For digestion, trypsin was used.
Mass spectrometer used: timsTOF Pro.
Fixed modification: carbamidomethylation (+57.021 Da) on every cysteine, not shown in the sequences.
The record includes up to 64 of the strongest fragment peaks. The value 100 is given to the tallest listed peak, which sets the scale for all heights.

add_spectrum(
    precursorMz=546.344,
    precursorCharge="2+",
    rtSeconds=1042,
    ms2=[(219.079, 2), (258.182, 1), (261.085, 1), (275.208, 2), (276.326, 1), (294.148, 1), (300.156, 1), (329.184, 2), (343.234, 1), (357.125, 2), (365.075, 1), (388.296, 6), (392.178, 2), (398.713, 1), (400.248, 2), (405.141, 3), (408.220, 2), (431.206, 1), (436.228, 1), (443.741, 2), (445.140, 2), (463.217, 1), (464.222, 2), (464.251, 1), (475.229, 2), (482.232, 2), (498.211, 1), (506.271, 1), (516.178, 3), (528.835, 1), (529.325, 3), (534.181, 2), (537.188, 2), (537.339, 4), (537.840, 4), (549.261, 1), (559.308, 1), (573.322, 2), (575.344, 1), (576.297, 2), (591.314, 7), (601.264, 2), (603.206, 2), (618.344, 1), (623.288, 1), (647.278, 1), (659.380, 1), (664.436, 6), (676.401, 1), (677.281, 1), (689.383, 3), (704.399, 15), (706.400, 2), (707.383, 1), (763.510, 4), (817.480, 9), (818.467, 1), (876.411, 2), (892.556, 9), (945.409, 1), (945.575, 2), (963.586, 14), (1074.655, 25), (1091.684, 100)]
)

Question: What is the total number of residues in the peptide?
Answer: The peptide is 9 residues long.

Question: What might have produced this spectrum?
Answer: SLINYLLKK (0.95)

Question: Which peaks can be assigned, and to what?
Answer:
275.208	y2
388.296	y3
664.436	y5
591.314	b5
704.399	b6
817.480	b7
945.575	b8
258.182	y2-NH3
676.401	a6
537.339	parent-H2O++
1091.684	parent
537.840	parent-H2O++ M+1

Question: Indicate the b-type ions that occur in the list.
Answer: b5, b6, b7 and b8.

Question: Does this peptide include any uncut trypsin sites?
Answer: The sequence shows 1: after K8.